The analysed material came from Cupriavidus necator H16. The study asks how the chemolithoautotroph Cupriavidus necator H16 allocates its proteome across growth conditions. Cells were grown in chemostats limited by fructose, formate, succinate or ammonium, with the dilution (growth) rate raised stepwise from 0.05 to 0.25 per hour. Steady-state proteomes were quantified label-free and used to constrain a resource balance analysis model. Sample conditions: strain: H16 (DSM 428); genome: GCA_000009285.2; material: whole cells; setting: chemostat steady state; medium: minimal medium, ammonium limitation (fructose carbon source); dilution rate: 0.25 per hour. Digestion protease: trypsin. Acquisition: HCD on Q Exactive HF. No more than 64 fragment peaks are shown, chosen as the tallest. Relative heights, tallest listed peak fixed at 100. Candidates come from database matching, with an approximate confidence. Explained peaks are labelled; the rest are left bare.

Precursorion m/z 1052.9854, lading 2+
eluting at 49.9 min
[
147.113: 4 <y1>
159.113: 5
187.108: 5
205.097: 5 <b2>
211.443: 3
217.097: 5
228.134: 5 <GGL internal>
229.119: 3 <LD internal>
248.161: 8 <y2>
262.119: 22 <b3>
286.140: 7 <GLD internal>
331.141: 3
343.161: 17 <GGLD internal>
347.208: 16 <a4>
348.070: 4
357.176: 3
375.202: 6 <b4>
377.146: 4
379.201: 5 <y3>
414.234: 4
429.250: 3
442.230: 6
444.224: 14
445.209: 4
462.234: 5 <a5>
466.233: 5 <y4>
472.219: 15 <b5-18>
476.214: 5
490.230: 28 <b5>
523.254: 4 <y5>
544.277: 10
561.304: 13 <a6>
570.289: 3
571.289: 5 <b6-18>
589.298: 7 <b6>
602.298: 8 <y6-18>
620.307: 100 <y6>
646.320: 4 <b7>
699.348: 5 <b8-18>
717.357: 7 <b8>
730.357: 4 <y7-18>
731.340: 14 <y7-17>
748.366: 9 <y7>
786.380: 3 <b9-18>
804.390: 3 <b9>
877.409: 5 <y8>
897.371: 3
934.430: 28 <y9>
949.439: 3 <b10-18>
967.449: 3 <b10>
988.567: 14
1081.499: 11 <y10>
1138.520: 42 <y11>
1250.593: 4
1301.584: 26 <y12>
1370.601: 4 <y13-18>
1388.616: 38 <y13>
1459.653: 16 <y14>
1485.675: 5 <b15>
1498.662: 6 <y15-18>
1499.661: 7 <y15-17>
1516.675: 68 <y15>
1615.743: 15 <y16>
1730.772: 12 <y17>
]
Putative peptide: FGGLDVGASYGFGEQPGSMTK (high)
Share of listed intensity explained: 86% | Backbone bonds with an ion: 19 of 20 | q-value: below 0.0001 | Source protein: Porin (H16_A0083, Q0KFI6) | Protein positions: 165-185 | Species: Cupriavidus necator | Order not fixed by the main ion series: F1-G2